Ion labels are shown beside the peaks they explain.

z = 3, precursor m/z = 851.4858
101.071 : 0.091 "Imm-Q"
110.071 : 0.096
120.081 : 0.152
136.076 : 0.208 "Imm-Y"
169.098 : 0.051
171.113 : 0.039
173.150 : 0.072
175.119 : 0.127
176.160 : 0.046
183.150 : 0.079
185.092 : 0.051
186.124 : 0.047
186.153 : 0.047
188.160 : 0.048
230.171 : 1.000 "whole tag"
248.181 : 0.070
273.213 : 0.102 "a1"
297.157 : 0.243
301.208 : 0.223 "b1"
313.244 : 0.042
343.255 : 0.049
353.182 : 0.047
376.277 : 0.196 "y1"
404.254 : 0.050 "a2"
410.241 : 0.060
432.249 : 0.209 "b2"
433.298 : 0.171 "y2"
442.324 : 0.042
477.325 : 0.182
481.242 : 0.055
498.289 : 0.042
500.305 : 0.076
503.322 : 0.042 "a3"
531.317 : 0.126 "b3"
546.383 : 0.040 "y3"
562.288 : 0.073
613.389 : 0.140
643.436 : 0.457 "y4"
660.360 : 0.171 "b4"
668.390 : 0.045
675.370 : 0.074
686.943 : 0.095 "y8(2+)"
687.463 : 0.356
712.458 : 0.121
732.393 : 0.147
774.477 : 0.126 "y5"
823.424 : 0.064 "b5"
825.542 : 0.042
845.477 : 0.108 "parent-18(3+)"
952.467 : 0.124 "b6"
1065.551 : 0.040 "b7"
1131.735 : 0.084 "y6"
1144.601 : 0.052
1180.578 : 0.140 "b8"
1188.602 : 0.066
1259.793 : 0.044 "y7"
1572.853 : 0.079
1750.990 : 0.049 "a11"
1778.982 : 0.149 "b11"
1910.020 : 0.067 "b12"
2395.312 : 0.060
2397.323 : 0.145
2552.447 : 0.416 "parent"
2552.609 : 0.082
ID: (+229.16)-AMVEYEIDLQK(+229.16)MPLGK(+229.16)
Confidence: 0.99
Chemical formula: C107[13C]12H197N22[15N]3O31S2
Mass error: -0.3 ppm
Intensity explained: 59%
Bonds covered: 15 of 15
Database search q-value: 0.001
Taxon: Homo sapiens
Neutral mass: 2551.436 Da

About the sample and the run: Derived from Homo sapiens. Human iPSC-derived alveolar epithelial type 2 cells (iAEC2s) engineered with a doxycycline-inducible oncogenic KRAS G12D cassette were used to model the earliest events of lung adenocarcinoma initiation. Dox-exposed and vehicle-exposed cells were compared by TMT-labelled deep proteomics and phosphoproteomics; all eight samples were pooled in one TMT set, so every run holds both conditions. Experimental condition: strain: iPSC line with NKX2-1 GFP and SFTPC tdTomato reporters; material: iPSC-derived alveolar epithelial type 2 cells; genotype: doxycycline-inducible KRAS G12D in AAVS1; extract: whole proteome; tmt mix: doxycycline vs vehicle. The proteins had been digested by trypsin. Instrument for these spectra: Q Exactive HF-X. The software merged each recognised isotope cluster into one peak at charge 1.